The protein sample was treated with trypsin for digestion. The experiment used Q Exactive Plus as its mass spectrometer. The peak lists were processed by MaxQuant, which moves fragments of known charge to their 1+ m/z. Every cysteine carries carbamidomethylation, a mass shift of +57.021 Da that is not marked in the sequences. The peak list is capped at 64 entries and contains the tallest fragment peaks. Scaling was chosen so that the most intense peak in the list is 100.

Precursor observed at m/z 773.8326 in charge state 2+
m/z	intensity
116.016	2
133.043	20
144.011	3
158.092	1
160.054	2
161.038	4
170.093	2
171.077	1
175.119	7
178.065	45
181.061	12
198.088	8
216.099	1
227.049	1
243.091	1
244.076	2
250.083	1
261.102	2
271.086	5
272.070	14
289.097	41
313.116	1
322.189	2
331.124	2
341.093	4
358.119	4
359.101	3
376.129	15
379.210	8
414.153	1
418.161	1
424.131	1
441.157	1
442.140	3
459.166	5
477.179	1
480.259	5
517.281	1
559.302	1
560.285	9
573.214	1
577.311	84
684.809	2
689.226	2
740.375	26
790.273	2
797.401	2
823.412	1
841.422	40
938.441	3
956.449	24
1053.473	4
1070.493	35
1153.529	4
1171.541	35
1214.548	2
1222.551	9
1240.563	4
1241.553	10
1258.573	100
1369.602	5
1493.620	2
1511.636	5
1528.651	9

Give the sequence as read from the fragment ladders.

The precursor ion at m/z 773.8326 carries charge 2+, so its neutral mass is 1545.651 Da.

Reading the y ions from the C-terminus, with water plus a proton (19.018) as the start:
y1 175.119: +156.101 = R
y2 322.189: +147.070 = F
y3 379.210: +57.021 = G
y4 480.259: +101.049 = T
y5 577.311: +97.052 = P
y6 740.375: +163.064 = Y
y7 841.422: +101.047 = T
y8 956.449: +115.027 = D
y9 1070.493: +114.044 = N
y10 1171.541: +101.048 = T
y11 1258.573: +87.032 = S
The whole peptide (MH+) lies 288.08 above the last y ion, matching a gap that fits C(+57.02) + Q (order open)

b series from the N-terminal end, starting value H+ (1.007):
b2 289.097: +288.090 = a gap that fits C(+57.02) + Q (order open)
b3 376.129: +87.032 = S
b4 477.179: +101.050 = T

That gives [gap 288.090]STNDTYPTGFR; these steps do not settle the rest.

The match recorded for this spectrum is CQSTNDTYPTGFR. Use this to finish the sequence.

C(cam)Q weighs 288.089, for the gap of 288.090.
The whole peptide comes to 1545.652 Da, against 1545.651 measured.

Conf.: very strong
Fragment ions: {"175.119": "y1", "322.189": "y2", "379.210": "y3", "480.259": "y4", "577.311": "y5", "740.375": "y6", "841.422": "y7", "956.449": "y8", "1070.493": "y9", "1171.541": "y10", "1258.573": "y11", "289.097": "b2", "376.129": "b3", "477.179": "b4", "158.092": "y1-NH3", "559.302": "y5-H2O", "560.285": "y5-NH3", "823.412": "y7-H2O", "938.441": "y8-H2O", "1053.473": "y9-NH3", "1153.529": "y10-H2O", "1240.563": "y11-H2O", "1241.553": "y11-NH3", "1369.602": "y12-NH3", "684.809": "y12-H2O++", "271.086": "b2-H2O", "272.070": "b2-NH3", "358.119": "b3-H2O", "359.101": "b3-NH3", "459.166": "b4-H2O", "573.214": "b5-H2O", "689.226": "b6-NH3", "790.273": "b7-NH3", "133.043": "a1", "261.102": "a2", "198.088": "QS-H2O internal", "216.099": "QS internal", "313.116": "TND-H2O internal", "331.124": "TND internal"}